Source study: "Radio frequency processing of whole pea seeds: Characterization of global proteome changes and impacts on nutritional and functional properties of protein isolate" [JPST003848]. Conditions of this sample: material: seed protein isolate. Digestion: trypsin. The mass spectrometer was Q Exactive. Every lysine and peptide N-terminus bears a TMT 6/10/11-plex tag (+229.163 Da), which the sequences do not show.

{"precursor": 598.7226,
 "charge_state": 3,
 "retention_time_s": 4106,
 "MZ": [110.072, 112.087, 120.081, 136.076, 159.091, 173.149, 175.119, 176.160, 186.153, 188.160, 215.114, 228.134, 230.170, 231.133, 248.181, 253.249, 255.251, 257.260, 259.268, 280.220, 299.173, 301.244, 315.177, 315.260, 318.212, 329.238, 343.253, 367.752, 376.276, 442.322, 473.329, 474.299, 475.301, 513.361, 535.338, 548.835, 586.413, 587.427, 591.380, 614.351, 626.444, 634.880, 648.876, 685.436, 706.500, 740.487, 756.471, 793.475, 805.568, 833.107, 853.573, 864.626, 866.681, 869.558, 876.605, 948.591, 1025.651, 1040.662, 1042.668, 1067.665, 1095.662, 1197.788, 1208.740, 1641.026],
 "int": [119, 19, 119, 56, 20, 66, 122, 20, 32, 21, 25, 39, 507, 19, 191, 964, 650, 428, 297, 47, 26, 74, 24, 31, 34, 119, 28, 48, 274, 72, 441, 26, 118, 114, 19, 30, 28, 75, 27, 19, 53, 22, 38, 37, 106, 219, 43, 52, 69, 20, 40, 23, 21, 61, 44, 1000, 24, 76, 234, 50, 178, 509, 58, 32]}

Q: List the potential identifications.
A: KFVDFIIPK
Posterior probability: 0.99
Other contenders: none found

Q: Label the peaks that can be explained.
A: 120.081 = immonium F, 230.170 = cleaved tag, 367.752 = b2 2+, 376.276 = y1, 473.329 = y2, 586.413 = y3, 587.427 = b1, 706.500 = a2, 805.568 = a3, 948.591 = b4, 1067.665 = a5, 1095.662 = b5, 1208.740 = b6

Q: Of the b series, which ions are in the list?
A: b1, b2, b4, b5 and b6.

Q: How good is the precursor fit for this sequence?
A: Calculated m/z: 598.7214; error: +2.0 ppm.

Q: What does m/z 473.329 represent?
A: Identity of m/z 473.329: y2 - the last 2 residues (PK), charge 1+.